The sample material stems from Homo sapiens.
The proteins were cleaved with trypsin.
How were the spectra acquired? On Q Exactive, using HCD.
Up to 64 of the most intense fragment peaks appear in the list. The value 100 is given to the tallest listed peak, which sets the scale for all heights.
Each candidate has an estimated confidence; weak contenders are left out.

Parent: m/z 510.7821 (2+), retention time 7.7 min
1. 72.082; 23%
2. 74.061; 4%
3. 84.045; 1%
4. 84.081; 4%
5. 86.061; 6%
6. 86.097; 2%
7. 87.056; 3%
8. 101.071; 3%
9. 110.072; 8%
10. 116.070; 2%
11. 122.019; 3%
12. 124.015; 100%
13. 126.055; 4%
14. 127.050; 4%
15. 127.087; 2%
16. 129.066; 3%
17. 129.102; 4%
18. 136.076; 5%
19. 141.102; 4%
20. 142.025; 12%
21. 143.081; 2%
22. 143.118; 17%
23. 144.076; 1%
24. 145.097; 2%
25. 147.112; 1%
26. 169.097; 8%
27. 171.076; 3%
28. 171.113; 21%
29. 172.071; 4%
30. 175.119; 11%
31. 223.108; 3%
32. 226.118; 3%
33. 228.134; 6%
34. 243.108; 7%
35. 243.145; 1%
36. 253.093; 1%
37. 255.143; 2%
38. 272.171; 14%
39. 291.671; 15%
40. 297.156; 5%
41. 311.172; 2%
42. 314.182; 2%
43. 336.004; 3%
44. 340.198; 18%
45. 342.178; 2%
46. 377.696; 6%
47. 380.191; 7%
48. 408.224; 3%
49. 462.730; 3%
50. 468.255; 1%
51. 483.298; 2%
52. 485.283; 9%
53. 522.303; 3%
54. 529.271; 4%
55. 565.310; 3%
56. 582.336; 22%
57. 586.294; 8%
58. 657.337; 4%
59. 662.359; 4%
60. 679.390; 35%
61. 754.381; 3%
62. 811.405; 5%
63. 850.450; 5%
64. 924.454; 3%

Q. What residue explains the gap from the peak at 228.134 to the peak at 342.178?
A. gap=114.044; residue=asparagine (N); residue mass=114.043

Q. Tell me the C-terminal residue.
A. It is arginine (R).

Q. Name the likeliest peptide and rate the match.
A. VAGNPPPNVR (confidence 99%)

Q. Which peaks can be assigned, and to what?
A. V immonium = 72.082, N immonium = 87.056, int(AG-CO) = 101.071, int(AG) = 129.066, a2 = 143.118, int(GN-CO) = 144.076, b2 = 171.113, int(GN) = 172.071, y1 = 175.119, b3 = 228.134, int(AGN) = 243.108, y5++ = 291.671, int(PNV) = 311.172, a4 = 314.182, y6++ = 340.198, b4 = 342.178, int(PPNV) = 408.224, y4-NH3 = 468.255, y4 = 485.283, y5-NH3 = 565.310, y5 = 582.336, y6-NH3 = 662.359, y6 = 679.390, y8 = 850.450